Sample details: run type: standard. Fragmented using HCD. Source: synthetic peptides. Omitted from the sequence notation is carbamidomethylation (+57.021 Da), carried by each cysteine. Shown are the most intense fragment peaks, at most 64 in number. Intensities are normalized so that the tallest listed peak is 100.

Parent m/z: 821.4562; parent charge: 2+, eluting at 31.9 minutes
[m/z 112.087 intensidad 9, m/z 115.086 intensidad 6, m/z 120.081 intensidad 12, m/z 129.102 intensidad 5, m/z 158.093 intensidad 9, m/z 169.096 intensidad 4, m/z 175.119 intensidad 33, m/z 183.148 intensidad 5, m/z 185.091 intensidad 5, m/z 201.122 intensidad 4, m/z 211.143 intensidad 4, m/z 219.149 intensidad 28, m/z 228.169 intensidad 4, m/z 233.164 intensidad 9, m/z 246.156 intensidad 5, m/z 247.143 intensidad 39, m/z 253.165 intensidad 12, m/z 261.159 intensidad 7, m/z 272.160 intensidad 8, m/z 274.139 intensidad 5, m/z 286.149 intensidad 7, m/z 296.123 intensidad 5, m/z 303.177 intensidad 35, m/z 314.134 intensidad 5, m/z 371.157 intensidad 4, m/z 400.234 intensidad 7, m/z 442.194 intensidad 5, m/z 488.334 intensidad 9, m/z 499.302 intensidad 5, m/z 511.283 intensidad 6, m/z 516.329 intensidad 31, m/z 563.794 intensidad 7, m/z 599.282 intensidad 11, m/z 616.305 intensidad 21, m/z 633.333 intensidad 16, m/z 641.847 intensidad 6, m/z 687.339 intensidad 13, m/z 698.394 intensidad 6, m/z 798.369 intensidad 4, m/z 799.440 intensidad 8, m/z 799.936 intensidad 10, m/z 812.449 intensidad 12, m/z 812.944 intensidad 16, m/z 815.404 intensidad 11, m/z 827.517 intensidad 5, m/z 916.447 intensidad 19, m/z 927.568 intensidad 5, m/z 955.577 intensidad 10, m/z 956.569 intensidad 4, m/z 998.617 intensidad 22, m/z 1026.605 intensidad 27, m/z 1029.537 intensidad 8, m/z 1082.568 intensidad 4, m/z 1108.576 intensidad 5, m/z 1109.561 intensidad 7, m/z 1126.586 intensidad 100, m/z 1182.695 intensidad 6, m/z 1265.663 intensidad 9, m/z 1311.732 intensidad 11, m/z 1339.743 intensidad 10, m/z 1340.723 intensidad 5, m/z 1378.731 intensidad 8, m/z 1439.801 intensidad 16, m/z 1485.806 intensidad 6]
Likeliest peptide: VFLRPLTQAPSEGAR
Reliability: 0.99
Modified residues: none
Elemental formula: C73H120N22O21
Calculated mass: 1640.8998 Da
Precursor mass error: -1.2 ppm
Explained intensity: 82%
Cleavages seen: 11 of 14
Residues the ladder does not order: V1-F2, P10-E12
Fragment assignments: 1126.586 y11 | 247.143 b2 | 303.177 y3 | 175.119 y1 | 516.329 b4 | 219.149 a2 | 1026.605 b9 | 998.617 a9 | 616.305 y6 | 916.447 y9 | 812.944 p-NH3++ | 633.333 y12-NH3++ | 687.339 y7 | 812.449 p-H2O++ | 120.081 immonium F | 815.404 y8 | 599.282 y6-NH3 | 1339.743 b12 | 955.577 b8 | 1265.663 y12-NH3 | 112.087 immonium R-NH3 | 233.164 int. FL-CO | 158.093 y1-NH3 | 488.334 a4 | 1378.731 b13-H2O | 1029.537 y10 | 286.149 y3-NH3 | 261.159 int. FL | 1109.561 y11-NH3 | 563.794 y11++ | 698.394 y13++ | 641.847 y12++ | 314.134 int. PSE | 183.148 int. PL-CO | 185.091 int. PS | 827.517 b7 | 296.123 int. PSE-H2O | 246.156 y2 | 442.194 int. PSEGA | 499.302 b4-NH3 | 1108.576 y11-H2O | 211.143 int. PL | 169.096 int. AP | 371.157 int. PSEG | 798.369 y8-NH3